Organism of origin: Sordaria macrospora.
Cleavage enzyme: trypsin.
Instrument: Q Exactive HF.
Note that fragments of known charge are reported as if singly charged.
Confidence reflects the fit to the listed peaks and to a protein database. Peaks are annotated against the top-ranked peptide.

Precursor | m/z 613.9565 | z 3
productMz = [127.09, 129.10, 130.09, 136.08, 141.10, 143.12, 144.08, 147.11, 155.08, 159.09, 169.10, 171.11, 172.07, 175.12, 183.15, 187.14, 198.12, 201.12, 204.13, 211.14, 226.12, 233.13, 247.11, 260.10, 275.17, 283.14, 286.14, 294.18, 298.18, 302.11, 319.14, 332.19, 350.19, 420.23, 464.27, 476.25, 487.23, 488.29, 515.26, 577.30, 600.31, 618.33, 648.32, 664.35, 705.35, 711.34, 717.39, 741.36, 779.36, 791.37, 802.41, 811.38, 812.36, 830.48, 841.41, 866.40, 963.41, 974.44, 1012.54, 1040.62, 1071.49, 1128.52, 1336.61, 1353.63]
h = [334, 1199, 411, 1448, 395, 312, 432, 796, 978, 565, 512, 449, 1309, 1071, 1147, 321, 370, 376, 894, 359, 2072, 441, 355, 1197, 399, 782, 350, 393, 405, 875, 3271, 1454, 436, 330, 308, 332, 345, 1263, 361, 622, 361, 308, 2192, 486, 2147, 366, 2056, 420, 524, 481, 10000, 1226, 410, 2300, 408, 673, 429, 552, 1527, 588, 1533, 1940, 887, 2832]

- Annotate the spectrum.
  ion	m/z
y1 +K	147.11
y2 +G	204.13
y3 +A	275.17
y4 +G	332.19
y6 +GV	488.29
y7 +C(cam)	648.32
y8 +Y	811.38
y9 +Y	974.44
y10 +P	1071.49
y11 +G	1128.52
y13 +PQ	1353.63
b2 +NG	172.07
b3 +F	319.14
b5 +PA	487.23
y1-H2O	129.10
y1-NH3	130.09
y13-NH3	1336.61
b3-NH3	302.11
a2	144.08
int. PQG	283.14
immonium Y	136.08

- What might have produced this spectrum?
  NGFPAPQGPYYC(cam)GVGAGK (high)

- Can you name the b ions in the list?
  b2, b3 and b5.